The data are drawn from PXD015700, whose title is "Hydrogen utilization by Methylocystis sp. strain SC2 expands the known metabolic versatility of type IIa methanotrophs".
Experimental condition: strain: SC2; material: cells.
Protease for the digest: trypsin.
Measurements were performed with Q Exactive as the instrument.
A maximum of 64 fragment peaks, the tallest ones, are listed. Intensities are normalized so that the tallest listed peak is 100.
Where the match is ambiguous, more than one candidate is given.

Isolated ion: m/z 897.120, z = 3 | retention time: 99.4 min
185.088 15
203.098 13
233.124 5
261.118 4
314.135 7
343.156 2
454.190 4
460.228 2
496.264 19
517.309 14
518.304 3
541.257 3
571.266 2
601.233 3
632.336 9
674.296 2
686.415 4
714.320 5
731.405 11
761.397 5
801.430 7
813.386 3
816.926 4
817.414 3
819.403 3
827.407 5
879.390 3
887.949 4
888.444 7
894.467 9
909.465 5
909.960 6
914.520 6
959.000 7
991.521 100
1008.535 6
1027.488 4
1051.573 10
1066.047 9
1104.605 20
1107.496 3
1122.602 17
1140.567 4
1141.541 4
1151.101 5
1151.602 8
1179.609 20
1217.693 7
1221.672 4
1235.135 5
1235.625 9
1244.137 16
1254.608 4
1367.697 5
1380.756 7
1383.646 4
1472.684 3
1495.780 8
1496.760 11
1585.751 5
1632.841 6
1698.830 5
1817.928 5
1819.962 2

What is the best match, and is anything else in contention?
TTEGGLDVVGQHDYLLPYVDQLTR (confident, 99%)

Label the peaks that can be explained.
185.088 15 none
203.098 13 none
233.124 5 none
261.118 4 none
314.135 7 b(3)-H2O
343.156 2 none
454.190 4 none
460.228 2 none
496.264 19 y(8)^2
517.309 14 y(4)
518.304 3 none
541.257 3 b(6)-H2O
571.266 2 none
601.233 3 none
632.336 9 y(5)
674.296 2 b(7)
686.415 4 none
714.320 5 none
731.405 11 y(6)
761.397 5 none
801.430 7 none
813.386 3 none
816.926 4 y(13)^2
817.414 3 none
819.403 3 none
827.407 5 none
879.390 3 none
887.949 4 none
888.444 7 none
894.467 9 y(7)
909.465 5 y(15)^2
909.960 6 y(15)^2+i
914.520 6 none
959.000 7 y(16)^2
991.521 100 y(8)
1008.535 6 y(17)^2
1027.488 4 none
1051.573 10 none
1066.047 9 y(18)^2
1104.605 20 y(9)
1107.496 3 none
1122.602 17 none
1140.567 4 none
1141.541 4 none
1151.101 5 y(20)^2
1151.602 8 y(20)^2+i
1179.609 20 y(21)^2
1217.693 7 y(10)
1221.672 4 none
1235.135 5 y(22)-H2O^2
1235.625 9 y(22)-NH3^2
1244.137 16 y(22)^2
1254.608 4 none
1367.697 5 none
1380.756 7 y(11)
1383.646 4 none
1472.684 3 none
1495.780 8 y(12)
1496.760 11 none
1585.751 5 b(15)
1632.841 6 y(13)
1698.830 5 b(16)
1817.928 5 y(15)
1819.962 2 none

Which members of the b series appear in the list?
b7, b15 and b16.